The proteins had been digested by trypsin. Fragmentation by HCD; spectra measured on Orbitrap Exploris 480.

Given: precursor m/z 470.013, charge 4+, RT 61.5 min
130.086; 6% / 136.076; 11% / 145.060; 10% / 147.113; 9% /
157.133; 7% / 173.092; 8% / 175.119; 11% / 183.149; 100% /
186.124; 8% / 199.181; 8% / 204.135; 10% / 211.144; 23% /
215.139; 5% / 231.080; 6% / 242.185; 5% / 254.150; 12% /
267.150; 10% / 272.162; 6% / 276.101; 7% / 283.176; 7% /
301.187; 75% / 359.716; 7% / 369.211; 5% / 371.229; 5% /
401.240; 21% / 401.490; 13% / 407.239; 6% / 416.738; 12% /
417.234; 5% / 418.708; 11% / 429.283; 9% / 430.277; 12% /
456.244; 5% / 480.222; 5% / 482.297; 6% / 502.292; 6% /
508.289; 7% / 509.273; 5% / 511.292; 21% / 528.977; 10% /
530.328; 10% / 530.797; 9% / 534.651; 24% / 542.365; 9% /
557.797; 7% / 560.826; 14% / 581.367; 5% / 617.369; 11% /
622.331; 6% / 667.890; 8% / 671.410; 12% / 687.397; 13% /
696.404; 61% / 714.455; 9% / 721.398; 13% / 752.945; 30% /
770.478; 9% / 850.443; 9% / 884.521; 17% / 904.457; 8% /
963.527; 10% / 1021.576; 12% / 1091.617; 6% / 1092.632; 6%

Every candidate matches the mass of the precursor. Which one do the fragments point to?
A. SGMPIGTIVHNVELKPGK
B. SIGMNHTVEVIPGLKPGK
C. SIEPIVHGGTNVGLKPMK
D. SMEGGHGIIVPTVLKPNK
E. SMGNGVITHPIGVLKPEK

Answer: A

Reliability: 99%
Marked peaks: 147.113 [y1 +K] | 204.135 [y2 +G] | 301.187 [y3 +P] | 429.283 [y4 +K] | 542.365 [y5 +L] | 671.410 [y6 +E] | 770.478 [y7 +V] | 884.521 [y8 +N] | 1021.576 [y9 +H] | 511.292 [y9(2+)] | 560.826 [y10(2+) +V] | 617.369 [y11(2+) +I] | 667.890 [y12(2+) +T] | 696.404 [y13(2+) +G] | 752.945 [y14(2+) +I] | 534.651 [y15(3+) +P] | 401.240 [y15(4+)] | 145.060 [b2 +SG] | 276.101 [b3 +M] | 130.086 [y1-NH3] | 186.124 [y2-H2O] | 283.176 [y3-H2O] | 687.397 [y13-H2O(2+)] | 183.149 [int. PI-CO] | 211.144 [int. PI] | 215.139 [int. TI] | 242.185 [int. LK] | 254.150 [int. IGT-H2O] | 272.162 [int. IGT] | 369.211 [int. PIGT] | 371.229 [int. ELK] | 456.244 [int. NVEL] | 480.222 [int. HNVE] | 482.297 [int. PIGTI] | 581.367 [int. PIGTIV] | 401.490 [y15(4+) iso1]